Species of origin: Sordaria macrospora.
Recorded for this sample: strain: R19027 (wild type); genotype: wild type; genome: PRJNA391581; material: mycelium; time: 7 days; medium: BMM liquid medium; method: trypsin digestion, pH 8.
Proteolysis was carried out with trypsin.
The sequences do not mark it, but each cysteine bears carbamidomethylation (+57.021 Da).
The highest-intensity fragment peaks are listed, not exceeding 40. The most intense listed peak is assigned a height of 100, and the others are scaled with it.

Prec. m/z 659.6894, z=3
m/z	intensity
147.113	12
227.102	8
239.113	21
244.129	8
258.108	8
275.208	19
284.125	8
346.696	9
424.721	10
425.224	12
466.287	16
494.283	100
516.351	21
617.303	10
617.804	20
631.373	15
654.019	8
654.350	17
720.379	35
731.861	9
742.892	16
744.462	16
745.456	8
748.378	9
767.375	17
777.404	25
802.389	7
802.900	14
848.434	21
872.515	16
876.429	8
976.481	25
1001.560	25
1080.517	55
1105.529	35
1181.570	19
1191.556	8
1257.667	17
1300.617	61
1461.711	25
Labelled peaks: 147.113 (y1 +K), 275.208 (y2 +K), 516.351 (y5 +AAV), 631.373 (y6 +D), 744.462 (y7 +I), 872.515 (y8 +Q), 1001.560 (y9 +E), 1257.667 (y12 +GAQ), 494.283 (b4), 720.379 (b6 +PE), 777.404 (b7 +G), 848.434 (b8 +A), 424.721 (b8 2+), 976.481 (b9 +Q), 1105.529 (b10 +E), 617.303 (b11 2+ +Q), 1461.711 (b13 +ID), 802.389 (b15 2+ +AA), 466.287 (a4), 654.019 (p-NH3 3+), 227.102 (int PE), 258.108 (int QE), 284.125 (int PEG), 654.350 (p-NH3 3+ iso1)
Candidates, best first:
1. RLSHPEGAQEQIDAAVKK, almost certain
Mods: none; Calculated monoisotopic mass: 1976.0439 Da; Intensity explained: 63%; Backbone bonds with an ion: 12 of 17